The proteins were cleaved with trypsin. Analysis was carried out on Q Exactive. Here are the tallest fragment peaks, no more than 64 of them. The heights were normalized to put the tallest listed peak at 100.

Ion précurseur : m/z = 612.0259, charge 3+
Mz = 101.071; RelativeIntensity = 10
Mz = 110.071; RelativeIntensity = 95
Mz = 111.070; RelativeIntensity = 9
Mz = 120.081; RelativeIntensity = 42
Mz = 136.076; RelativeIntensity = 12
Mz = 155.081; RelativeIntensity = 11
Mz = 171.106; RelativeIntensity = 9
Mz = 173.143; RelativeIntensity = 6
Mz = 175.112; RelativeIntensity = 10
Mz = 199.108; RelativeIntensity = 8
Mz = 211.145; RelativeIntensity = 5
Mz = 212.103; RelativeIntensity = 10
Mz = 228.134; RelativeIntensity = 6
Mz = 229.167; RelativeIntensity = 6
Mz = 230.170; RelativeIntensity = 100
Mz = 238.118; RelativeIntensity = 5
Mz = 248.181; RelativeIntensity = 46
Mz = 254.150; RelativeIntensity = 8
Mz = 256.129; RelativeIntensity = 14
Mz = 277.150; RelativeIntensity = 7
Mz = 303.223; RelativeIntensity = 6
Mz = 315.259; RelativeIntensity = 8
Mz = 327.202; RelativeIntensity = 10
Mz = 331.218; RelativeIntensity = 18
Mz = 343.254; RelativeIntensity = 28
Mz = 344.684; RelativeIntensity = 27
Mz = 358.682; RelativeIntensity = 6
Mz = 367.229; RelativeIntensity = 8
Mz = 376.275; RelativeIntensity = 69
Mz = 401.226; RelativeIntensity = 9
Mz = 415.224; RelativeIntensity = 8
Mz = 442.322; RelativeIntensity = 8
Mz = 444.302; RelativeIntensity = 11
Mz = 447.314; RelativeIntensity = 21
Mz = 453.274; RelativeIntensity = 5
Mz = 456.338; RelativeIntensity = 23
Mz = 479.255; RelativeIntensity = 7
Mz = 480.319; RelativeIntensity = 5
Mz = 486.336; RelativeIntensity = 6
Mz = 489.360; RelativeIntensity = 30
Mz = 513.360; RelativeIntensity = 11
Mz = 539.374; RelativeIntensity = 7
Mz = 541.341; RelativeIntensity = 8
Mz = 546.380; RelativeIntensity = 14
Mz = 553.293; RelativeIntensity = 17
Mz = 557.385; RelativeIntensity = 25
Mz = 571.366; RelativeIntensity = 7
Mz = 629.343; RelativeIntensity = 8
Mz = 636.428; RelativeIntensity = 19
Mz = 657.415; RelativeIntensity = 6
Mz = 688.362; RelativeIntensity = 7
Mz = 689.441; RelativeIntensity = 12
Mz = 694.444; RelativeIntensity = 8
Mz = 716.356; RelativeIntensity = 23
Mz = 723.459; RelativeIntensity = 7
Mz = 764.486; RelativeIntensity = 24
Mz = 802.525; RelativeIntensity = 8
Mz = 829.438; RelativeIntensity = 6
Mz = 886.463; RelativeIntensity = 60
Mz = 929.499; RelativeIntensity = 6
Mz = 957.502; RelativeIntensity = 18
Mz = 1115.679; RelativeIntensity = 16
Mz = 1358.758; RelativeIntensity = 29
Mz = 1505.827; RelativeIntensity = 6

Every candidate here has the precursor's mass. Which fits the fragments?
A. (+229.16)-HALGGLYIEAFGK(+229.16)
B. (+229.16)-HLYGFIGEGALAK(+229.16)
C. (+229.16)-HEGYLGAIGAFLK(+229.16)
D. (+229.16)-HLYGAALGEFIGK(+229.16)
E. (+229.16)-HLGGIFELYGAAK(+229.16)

C fits best. How many b and y ions match? 2 for A, 4 for B, 14 for C, 4 for D and 4 for E.

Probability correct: 99%
Peak annotations: 230.17 [whole tag], 110.07 [immonium H], 376.28 [y1], 886.46 [b6], 120.08 [immonium F], 489.36 [y2], 764.49 [y5], 716.36 [b4], 636.43 [y3], 957.50 [b7], 553.29 [b3], 136.08 [immonium Y], 367.23 [b1], 415.22 [b5++], 688.36 [a4], 479.26 [b7++], 277.15 [b3++], 829.44 [b5], 358.68 [b4++], 929.50 [a7]